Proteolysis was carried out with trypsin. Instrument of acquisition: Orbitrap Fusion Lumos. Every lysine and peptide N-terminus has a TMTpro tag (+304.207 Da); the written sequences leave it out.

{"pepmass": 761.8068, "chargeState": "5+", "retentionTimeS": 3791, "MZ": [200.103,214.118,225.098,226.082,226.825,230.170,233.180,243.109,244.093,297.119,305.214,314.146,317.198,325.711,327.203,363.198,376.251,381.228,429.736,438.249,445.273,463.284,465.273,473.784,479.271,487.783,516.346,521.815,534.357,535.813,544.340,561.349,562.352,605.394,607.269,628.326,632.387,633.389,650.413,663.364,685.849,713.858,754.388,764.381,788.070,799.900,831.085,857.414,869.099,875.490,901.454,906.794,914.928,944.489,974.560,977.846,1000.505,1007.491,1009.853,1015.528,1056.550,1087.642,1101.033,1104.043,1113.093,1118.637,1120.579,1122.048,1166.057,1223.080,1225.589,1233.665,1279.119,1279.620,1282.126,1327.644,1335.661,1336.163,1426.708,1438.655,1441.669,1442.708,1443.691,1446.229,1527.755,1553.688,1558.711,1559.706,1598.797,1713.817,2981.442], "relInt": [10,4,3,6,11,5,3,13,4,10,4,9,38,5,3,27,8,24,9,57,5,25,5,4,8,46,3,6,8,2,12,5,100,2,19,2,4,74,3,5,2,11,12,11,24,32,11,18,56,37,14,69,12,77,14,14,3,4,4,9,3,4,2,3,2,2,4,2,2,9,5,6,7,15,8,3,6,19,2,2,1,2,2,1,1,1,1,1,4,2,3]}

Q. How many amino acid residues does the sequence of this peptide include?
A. Length: 27 residues.

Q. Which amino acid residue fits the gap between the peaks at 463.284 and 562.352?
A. The peaks are 99.068 apart, matching valine (V) with residue mass 99.068.

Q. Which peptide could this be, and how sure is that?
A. ASVAQNVILNETKDDATGNKTDEDSTR
Reliability: 99%

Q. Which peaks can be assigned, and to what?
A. y3 at 363.198; y5 at 607.269; y8(2+) at 628.326; y10 at 1426.708; y10(2+) at 713.858; y11 at 1527.755; y11(2+) at 764.381; y12 at 1598.797; y12(2+) at 799.900; y13 at 1713.817; y13(2+) at 857.414; y14(2+) at 914.928; y15(3+) at 754.388; y16(3+) at 788.070; y17(3+) at 831.085; y18(3+) at 869.099; y19(3+) at 906.794; y20(3+) at 944.489; y22(3+) at 1015.528; b1 at 376.251; b2 at 463.284; b3 at 562.352; b4 at 633.389; b6 at 875.490; b7 at 974.560; b8 at 1087.642; b2-H2O at 445.273; b3-H2O at 544.340; a3 at 534.357; a4 at 605.394; AQ internal at 200.103; NV internal at 214.118; NE-H2O internal at 226.082; QN internal at 243.109; NE internal at 244.093; AQN internal at 314.146; NVI internal at 327.203; KDD internal at 663.364; whole tag at 305.214

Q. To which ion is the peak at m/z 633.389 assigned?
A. The ion observed at m/z 633.389 is b4. It represents the first 4 residues (ASVA), charge 1+.

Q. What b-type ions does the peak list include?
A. b1, b2, b3, b4, b6, b7 and b8.

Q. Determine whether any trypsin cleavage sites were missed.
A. The peptide has 2, after K13 and K20.

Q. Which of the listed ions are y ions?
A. y3, y5, y8, y10, y11, y12, y13, y14, y15, y16, y17, y18, y19, y20 and y22.